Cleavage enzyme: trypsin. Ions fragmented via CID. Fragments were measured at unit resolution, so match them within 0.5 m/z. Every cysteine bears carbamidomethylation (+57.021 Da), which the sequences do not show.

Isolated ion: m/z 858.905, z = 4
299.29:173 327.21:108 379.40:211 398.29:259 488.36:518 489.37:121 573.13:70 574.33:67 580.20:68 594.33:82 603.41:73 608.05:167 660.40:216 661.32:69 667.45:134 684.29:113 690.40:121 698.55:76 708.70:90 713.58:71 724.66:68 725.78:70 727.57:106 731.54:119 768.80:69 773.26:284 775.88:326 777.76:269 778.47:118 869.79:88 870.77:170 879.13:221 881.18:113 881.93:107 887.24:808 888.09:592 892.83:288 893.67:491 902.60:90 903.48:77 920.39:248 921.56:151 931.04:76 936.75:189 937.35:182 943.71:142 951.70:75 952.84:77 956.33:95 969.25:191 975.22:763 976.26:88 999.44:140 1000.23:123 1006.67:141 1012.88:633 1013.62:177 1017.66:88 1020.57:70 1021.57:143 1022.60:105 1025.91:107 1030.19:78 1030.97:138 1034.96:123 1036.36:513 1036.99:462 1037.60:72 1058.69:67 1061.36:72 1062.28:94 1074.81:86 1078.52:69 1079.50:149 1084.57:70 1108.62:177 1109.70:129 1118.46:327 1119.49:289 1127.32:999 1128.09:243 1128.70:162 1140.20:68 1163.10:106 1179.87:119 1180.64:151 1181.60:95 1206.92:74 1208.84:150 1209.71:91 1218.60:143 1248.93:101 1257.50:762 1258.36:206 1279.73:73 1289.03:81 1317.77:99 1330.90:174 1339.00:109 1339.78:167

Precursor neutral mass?
3431.591 Da, obtained as 4 × (m/z − 1.00728).

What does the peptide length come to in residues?
Length: 31 residues.

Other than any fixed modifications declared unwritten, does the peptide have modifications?
Yes. To be listed: oxidation on M6.

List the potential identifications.
YYALDM(ox)FPYPSASGLHVGHMASYTPGDIISR
Estimated probability: 0.99

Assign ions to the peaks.
y4 488.36; y5 603.41; y6 660.40; y7^2 379.40; y9 1021.57; y10 1108.62; y20^2 1034.96; y21^2 1078.52; y22^2 1127.32; y23^2 1208.84; y24^2 1257.50; y25^2 1330.90; y27^3 975.22; y28^3 1012.88; y29^3 1036.36; b2 327.21; b3 398.29; b6 773.26; b7 920.39; b9 1180.64; b19^2 1062.28; b21^2 1163.10; b21^3 775.88; b8-H2O or y19^2 999.44; y4+i 489.37; y6+i 661.32; b7+i 921.56; y9+i 1022.60; y10+i 1109.70; b9+i 1181.60

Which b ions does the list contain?
b2, b3, b6, b7, b9, b19 and b21.